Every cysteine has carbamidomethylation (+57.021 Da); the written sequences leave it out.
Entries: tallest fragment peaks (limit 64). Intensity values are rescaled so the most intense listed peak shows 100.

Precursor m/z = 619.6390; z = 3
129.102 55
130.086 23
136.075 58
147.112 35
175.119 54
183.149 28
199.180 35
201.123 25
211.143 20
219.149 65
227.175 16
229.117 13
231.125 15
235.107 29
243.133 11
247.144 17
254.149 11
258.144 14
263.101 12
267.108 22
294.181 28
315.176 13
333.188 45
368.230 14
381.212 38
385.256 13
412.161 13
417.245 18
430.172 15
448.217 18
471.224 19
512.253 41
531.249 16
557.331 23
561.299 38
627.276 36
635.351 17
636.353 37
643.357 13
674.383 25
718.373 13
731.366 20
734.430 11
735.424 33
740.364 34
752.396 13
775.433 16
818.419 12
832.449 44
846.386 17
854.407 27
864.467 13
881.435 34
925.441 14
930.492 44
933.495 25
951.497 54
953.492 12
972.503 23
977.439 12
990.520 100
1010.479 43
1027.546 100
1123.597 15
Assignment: LKHEYFNANLDMSFK (99%)
Calculated monoisotopic mass: 1855.8927 Da | Precursor mass error: +1.3 ppm | Bond coverage: 9 of 14 | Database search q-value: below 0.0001 | Protein match: Voltage-dependent anion-selective channel,putative (G4M1U8) | Observed mass: 1855.895 Da | Order not shown by the fragments: L1-F6
Explained peaks:
| m/z | ion |
|---|---|
| 136.075 | Imm-Y |
| 129.102 | y1-H2O |
| 512.253 | y4 |
| 381.212 | y3 |
| 627.276 | y5 |
| 147.112 | y1 |
| 740.364 | y6 |
| 294.181 | y2 |
| 854.407 | y7 |
| 130.086 | y1-NH3 |
| 925.441 | y8 |
| 818.419 | b6 |

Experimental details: The sample was prepared from Schistosoma mansoni. Recorded for this sample: material: male posterior third (back end); time: adult, 45 days after mouse infection; sex: male. The protease used was trypsin.